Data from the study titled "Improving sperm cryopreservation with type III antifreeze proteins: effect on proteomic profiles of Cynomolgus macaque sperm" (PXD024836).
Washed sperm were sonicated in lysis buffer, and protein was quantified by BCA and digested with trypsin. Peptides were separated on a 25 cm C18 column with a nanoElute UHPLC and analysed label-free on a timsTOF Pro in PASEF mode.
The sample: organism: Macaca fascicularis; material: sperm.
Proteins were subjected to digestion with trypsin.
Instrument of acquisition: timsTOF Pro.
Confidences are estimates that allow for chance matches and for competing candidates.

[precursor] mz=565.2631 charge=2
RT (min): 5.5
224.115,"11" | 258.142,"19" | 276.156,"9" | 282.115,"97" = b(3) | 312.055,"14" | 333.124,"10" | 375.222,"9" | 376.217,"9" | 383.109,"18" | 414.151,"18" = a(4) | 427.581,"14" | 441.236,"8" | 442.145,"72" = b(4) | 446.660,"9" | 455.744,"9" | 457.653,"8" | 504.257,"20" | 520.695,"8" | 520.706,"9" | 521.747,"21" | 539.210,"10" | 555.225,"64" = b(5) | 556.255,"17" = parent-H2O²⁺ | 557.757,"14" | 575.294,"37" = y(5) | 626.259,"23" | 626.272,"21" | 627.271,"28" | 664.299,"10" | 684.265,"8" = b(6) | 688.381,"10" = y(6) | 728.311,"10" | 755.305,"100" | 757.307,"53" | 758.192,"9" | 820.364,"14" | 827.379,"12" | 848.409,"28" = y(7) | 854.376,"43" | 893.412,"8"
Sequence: GSHC(+57.02)LEVTVQ 90%
PTMs: carbamidomethylation on C4; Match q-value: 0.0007; Precursor neutral mass: 1128.512 Da; Stretches of unproven order: G1-H3, V7-Q10